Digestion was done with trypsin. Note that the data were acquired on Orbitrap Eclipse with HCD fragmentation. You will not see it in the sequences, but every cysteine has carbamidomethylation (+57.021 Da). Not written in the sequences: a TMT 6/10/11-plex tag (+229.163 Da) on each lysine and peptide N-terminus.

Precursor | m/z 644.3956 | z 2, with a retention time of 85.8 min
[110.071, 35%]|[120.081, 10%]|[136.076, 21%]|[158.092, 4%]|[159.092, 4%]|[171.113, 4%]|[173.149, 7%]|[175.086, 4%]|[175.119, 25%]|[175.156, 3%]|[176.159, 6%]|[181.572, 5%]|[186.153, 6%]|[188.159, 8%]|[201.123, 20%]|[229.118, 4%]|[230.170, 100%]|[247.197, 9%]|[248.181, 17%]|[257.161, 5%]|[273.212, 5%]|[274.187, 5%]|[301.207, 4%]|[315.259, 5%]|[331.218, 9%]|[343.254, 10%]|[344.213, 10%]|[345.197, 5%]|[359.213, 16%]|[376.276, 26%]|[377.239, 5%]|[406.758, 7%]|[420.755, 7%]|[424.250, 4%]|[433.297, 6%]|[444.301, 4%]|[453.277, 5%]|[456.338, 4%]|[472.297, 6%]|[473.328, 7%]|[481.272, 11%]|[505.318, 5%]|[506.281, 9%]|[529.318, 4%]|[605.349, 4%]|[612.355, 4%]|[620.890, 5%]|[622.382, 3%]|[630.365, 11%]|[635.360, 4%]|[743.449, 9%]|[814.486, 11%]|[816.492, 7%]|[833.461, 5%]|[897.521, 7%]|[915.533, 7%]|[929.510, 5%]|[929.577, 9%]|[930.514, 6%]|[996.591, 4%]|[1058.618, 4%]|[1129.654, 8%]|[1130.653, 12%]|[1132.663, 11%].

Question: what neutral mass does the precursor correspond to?
It is 1286.777 Da, since (m/z − 1.00728) × 2 gives that value.

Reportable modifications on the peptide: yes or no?
Modifications to report: none.

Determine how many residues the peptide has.
Number of residues: 10.

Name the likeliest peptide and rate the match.
EIGTLATVVR
Probability: 99%

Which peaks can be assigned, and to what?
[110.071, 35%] ?|[120.081, 10%] ?|[136.076, 21%] ?|[158.092, 4%] y1-NH3|[159.092, 4%] ?|[171.113, 4%] ?|[173.149, 7%] ?|[175.086, 4%] ?|[175.119, 25%] y1|[175.156, 3%] ?|[176.159, 6%] ?|[181.572, 5%] ?|[186.153, 6%] ?|[188.159, 8%] ?|[201.123, 20%] ?|[229.118, 4%] ?|[230.170, 100%] intact tag|[247.197, 9%] ?|[248.181, 17%] ?|[257.161, 5%] y2-NH3|[273.212, 5%] ?|[274.187, 5%] y2|[301.207, 4%] ?|[315.259, 5%] ?|[331.218, 9%] a1|[343.254, 10%] ?|[344.213, 10%] ?|[345.197, 5%] ?|[359.213, 16%] b1|[376.276, 26%] ?|[377.239, 5%] ?|[406.758, 7%] ?|[420.755, 7%] ?|[424.250, 4%] ?|[433.297, 6%] ?|[444.301, 4%] a2|[453.277, 5%] ?|[456.338, 4%] ?|[472.297, 6%] b2|[473.328, 7%] ?|[481.272, 11%] ?|[505.318, 5%] ?|[506.281, 9%] ?|[529.318, 4%] b3|[605.349, 4%] ?|[612.355, 4%] b4-H2O|[620.890, 5%] ?|[622.382, 3%] ?|[630.365, 11%] b4|[635.360, 4%] ?|[743.449, 9%] b5|[814.486, 11%] b6|[816.492, 7%] y8|[833.461, 5%] ?|[897.521, 7%] b7-H2O|[915.533, 7%] b7|[929.510, 5%] ?|[929.577, 9%] y9|[930.514, 6%] ?|[996.591, 4%] b8-H2O|[1058.618, 4%] ?|[1129.654, 8%] ?|[1130.653, 12%] ?|[1132.663, 11%] ?.

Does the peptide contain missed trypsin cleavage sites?
None were missed.

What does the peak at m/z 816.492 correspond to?
The peak at m/z 816.492 belongs to y8, i.e. the last 8 residues (GTLATVVR), charge 1+.

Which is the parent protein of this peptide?
ABI gene family member 3 (Abi3, Q8BYZ1), residues 111 to 120 (shared; other genes: 1).